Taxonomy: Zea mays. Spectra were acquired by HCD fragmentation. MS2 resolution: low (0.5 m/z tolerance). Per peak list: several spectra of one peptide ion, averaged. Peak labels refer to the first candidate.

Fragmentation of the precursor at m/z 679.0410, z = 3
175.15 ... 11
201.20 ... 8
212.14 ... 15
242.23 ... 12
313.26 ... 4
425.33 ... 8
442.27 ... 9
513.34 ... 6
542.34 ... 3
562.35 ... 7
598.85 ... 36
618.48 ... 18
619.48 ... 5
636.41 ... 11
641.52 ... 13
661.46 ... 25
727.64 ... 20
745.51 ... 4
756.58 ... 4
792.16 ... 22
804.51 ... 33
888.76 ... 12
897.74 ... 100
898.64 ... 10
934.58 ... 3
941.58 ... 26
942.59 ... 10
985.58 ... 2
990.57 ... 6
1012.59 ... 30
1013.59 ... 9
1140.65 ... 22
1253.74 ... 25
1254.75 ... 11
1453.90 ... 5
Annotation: 175.15 = y1, 618.48 = y5, 804.51 = y6, 941.58 = y7, 1012.59 = y8, 1140.65 = y9, 1253.74 = y10, 1453.90 = y12, 727.64 = y12^2, 792.16 = y13^2, 897.74 = y15^2, 598.85 = y15^3, 641.52 = y16^3, 242.23 = b2, 888.76 = y15-H2O^2, 425.33 = a4, 619.48 = y5 13C, 942.59 = y7 13C, 1013.59 = y8 13C, 1254.75 = y10 13C
Peptide call: LKPNETVLQAHWQTTLR 99%
Modifications: none; Elemental formula: C91H147N27O26; Cleavages seen: 11 of 16; Order taken from the database: P3-N4, T6-V7, Q13-L16